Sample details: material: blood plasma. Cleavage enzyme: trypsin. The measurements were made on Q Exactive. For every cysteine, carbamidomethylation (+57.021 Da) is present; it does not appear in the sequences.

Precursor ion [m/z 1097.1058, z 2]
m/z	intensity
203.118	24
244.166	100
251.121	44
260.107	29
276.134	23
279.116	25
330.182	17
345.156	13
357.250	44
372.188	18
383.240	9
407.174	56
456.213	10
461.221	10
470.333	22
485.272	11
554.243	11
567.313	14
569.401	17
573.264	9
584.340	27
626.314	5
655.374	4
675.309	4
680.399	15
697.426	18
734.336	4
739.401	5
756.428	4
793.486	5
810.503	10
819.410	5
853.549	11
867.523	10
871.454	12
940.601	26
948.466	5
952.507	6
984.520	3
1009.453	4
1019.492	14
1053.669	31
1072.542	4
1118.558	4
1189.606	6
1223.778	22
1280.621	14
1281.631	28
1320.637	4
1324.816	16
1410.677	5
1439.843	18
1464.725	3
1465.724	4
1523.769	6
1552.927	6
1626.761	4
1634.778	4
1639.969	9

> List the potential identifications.
FMQFSLDTGILSGNIVILPK
Conf.: 99%

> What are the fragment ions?
* 244.17 = y2
* 407.17 = b3
* 357.25 = y3
* 251.12 = a2
* 1053.67 = y10
* 260.11 = int(MQ)
* 279.12 = b2
* 276.13 = int(QF)
* 470.33 = y4
* 1223.78 = y12
* 1439.84 = y14
* 372.19 = int(LSGN)
* 569.40 = y5
* 1324.82 = y13
* 853.55 = y8
* 554.24 = b4
* 1639.97 = y16
* 1552.93 = y15
* 1009.45 = b9-H2O

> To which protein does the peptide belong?
Lipocalin (LOC106590529, A0A1S3QB59), residues 155 to 174; the same sequence is also encoded elsewhere (other genes: 1).

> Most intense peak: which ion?
Peak at m/z 244.166, assigned y2: the last 2 residues (PK), charge 1+.

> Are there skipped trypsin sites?
None were missed.